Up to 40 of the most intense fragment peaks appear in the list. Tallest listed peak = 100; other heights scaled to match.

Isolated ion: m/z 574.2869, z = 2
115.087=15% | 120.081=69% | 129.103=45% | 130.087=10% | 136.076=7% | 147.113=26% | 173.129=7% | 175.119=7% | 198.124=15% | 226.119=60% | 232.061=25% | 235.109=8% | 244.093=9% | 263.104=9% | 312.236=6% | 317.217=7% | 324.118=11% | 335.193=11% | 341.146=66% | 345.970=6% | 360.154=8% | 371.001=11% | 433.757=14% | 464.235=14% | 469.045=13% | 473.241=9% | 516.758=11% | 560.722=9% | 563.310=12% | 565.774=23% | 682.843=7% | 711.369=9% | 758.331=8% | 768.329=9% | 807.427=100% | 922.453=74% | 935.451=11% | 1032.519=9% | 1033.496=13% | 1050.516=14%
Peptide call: PQDPFVESTK
Confidence in the match: 99%
Mods: none
Molecular formula: C51H78N12O18
Bonds covered: 7 of 9
From protein: Cytochrome P450 3A5 (CYP3A5, P20815)
Location: 199-208
Species: Homo sapiens
Identified fragments: 807.427 y7 | 922.453 y8 | 120.081 F immonium | 341.146 b3 | 226.119 b2 | 129.103 y1-H2O | 147.113 y1 | 565.774 parent-NH3^2 | 198.124 a2 | 464.235 y4 | 1050.516 y9 | 563.310 y5 | 516.758 y9-H2O^2 | 335.193 y3 | 324.118 b3-NH3 | 130.087 y1-NH3 | 473.241 internal PFVE | 244.093 internal QD | 360.154 internal DPF

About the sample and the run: Sample organism: Homo sapiens. How were the ions fragmented? By HCD.